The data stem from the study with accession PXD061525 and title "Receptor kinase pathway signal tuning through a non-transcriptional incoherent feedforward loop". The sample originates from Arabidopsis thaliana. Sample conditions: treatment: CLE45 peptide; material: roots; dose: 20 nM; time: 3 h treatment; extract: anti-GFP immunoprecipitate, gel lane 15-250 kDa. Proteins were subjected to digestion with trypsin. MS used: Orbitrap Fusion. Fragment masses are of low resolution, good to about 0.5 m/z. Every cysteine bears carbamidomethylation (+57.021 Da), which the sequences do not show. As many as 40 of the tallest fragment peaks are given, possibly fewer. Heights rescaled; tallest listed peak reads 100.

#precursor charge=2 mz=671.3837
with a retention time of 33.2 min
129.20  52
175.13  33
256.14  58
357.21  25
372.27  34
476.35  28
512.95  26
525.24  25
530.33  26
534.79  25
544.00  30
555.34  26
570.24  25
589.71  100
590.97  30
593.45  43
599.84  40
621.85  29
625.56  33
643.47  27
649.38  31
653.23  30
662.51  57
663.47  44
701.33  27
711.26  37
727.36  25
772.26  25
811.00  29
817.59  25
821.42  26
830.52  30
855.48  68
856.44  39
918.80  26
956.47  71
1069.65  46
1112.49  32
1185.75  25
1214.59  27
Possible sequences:
  VGVLTGNAGEIRR | 0.90
Monoisotopic mass: 1340.7524 Da; Mass error: +0.3 ppm; Cleavages seen: 5 of 12; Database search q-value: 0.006
Assigned peaks:
256.14	b3
662.51	p-H2O^2
129.20	a2
593.45	y11^2
175.13	y1
544.00	y10^2
621.85	y12^2
701.33	y6
555.34	y4-H2O
1185.75	y11
534.79	y10-H2O^2